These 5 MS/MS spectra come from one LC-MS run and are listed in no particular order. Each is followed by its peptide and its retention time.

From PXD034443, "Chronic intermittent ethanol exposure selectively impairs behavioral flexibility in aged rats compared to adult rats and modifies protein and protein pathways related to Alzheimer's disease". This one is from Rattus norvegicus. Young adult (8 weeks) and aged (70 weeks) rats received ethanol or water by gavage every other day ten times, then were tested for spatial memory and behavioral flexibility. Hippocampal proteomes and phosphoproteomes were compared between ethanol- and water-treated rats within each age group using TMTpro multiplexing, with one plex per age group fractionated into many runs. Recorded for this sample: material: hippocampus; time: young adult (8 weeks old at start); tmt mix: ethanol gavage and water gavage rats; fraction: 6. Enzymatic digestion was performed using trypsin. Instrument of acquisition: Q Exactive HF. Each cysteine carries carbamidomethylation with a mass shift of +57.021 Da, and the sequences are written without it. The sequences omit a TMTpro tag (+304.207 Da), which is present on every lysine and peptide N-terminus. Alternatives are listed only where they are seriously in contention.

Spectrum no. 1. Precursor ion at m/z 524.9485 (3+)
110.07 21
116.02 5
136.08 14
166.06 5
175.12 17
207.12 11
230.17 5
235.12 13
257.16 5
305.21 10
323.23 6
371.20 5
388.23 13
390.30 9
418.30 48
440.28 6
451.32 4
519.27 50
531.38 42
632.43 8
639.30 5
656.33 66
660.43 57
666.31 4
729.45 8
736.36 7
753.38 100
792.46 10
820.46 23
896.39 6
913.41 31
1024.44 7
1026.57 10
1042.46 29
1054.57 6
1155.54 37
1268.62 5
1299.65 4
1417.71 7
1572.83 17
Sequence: LLECPHMNVR (99%)
Ions assigned: {"175.12": "y1", "388.23": "y3", "519.27": "y4", "656.33": "y5", "753.38": "y6", "913.41": "y7", "1042.46": "y8", "1155.54": "y9", "418.30": "b1", "531.38": "b2", "660.43": "b3", "820.46": "b4", "1054.57": "b6", "1299.65": "b8", "257.16": "y2-NH3", "371.20": "y3-NH3", "639.30": "y5-NH3", "736.36": "y6-NH3", "896.39": "y7-NH3", "1024.44": "y8-H2O", "390.30": "a1", "632.43": "a3", "792.46": "a4", "1026.57": "a6", "1572.83": "prec", "207.12": "internal-PH-CO", "235.12": "internal-PH", "110.07": "imm(H)", "305.21": "intact tag"}
Retention time: 56.4 min

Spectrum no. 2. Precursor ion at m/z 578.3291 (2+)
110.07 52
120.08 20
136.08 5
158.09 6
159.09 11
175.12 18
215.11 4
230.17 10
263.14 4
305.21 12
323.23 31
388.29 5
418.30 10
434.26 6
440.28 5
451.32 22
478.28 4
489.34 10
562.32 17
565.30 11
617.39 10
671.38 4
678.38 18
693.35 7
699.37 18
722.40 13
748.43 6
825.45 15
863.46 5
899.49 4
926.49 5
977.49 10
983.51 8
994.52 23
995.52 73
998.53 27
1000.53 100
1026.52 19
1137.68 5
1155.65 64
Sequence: EMIFVGR (99%)
Ions assigned: {"175.12": "y1", "478.28": "y4", "722.40": "y6", "434.26": "b1", "565.30": "b2", "678.38": "b3", "825.45": "b4", "158.09": "y1-NH3", "215.11": "y2-NH3", "1155.65": "prec", "120.08": "imm(F)", "305.21": "intact tag"}
Retention time: 71.2 min

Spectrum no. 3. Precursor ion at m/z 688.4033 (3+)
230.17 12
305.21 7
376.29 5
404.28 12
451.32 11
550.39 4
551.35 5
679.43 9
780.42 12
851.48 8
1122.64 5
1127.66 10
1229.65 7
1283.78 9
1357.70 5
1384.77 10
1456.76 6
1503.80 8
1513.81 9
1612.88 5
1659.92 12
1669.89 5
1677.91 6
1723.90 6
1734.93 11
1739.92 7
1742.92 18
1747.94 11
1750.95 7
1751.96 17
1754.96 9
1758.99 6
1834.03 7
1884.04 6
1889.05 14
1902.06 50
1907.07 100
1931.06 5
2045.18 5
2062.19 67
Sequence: VFNDKGDEVK (99%)
Ions assigned: {"451.32": "y1", "550.39": "y2", "679.43": "y3", "851.48": "y5", "1283.78": "y6", "1659.92": "y9", "404.28": "b1", "551.35": "b2", "780.42": "b4", "1384.77": "b7", "1513.81": "b8", "1612.88": "b9", "376.29": "a1", "305.21": "intact tag"}
Retention time: 58.2 min

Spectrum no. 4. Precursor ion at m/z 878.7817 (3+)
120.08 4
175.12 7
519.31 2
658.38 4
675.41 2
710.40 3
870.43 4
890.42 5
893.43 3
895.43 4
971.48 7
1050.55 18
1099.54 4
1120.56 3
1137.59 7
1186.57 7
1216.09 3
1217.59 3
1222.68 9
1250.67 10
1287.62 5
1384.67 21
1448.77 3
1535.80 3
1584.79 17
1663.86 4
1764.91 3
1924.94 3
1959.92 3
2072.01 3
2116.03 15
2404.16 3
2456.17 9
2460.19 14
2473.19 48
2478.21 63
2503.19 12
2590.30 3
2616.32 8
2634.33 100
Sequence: VDRPYDSLPTSQTCFFQLR (99%)
Ions assigned: {"175.12": "y1", "710.40": "y5", "870.43": "y6", "971.48": "y7", "1099.54": "y8", "1186.57": "y9", "1287.62": "y10", "1384.67": "y11", "1584.79": "y13", "1959.92": "y16", "2116.03": "y17", "519.31": "b2", "675.41": "b3", "1050.55": "b6", "1137.59": "b7", "1250.67": "b8", "1448.77": "b10", "1535.80": "b11", "1663.86": "b12", "1764.91": "b13", "1924.94": "b14", "2072.01": "b15", "658.38": "b3-NH3", "1120.56": "b7-NH3", "1222.68": "a8", "2634.33": "prec", "120.08": "imm(F)"}
Retention time: 86.0 min

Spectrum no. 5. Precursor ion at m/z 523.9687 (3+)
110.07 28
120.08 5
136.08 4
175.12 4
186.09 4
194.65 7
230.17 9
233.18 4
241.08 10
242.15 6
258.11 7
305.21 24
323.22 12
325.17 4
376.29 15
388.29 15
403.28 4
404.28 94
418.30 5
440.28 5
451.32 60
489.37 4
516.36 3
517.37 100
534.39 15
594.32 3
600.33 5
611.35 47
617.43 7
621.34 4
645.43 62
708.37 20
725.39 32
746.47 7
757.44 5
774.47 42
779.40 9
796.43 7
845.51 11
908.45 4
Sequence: VLQEANCK (99%)
Ions assigned: {"451.32": "y1", "611.35": "y2", "725.39": "y3", "796.43": "y4", "404.28": "b1", "517.37": "b2", "645.43": "b3", "774.47": "b4", "845.51": "b5", "594.32": "y2-NH3", "708.37": "y3-NH3", "779.40": "y4-NH3", "908.45": "y5-NH3", "757.44": "b4-NH3", "376.29": "a1", "489.37": "a2", "617.43": "a3", "746.47": "a4", "186.09": "internal-AN", "242.15": "internal-LQ", "258.11": "internal-QE", "305.21": "intact tag"}
Retention time: 53.9 min